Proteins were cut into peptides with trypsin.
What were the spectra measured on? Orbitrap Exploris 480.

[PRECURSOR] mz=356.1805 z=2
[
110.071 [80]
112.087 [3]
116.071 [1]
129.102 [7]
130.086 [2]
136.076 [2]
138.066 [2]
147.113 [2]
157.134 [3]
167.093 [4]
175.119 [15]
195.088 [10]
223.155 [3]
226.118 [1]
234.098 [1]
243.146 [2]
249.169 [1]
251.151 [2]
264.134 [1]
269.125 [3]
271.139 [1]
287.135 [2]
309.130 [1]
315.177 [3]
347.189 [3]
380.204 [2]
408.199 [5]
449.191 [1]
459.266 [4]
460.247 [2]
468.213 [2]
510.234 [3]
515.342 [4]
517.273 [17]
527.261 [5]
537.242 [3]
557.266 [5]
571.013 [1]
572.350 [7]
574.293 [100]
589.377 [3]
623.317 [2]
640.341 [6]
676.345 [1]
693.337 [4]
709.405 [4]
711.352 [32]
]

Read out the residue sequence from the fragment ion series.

The precursor appears at m/z 356.1805 with charge 2+; its neutral mass is 710.346 Da.

Take water plus a proton (19.018) as the start and read the y series from the C-terminus:
y1 175.119: +156.101 = R
y(n) 460.247: +285.128 = maybe E + R, or V + W; order not shown
y(n) 517.273: +57.026 = G
y(n) 574.293: +57.020 = G
Going from the last y ion to the whole peptide (MH+): 137.06 = H

Starting from a proton (1.007), the b series reads from the N-terminus:
b2 195.088: +194.081 = maybe G + H; order not shown
b(n) 309.130: +114.042 = maybe N, or G + G
b(n) 408.199: +99.069 = V
b(n) 537.242: +129.043 = E
Whole peptide (MH+, less water) minus the last b ion: 156.10 = R

b 309.130 plus y 460.247 differs from the neutral mass plus two protons by 57.02 = G

The spectrum is assigned to HGGGVER, calculated mass 710.346 Da.

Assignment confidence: very high, 99%
Annotation:
110.071	imm H
112.087	imm R-NH3
167.093	a2
175.119	y1
195.088	b2
234.098	b3-H2O
269.125	b6 2+
271.139	GGGV internal
287.135	y2-NH3
309.130	b4
380.204	a5
408.199	b5
460.247	y4
517.273	y5
537.242	b6
557.266	y6-NH3
574.293	y6
711.352	precursor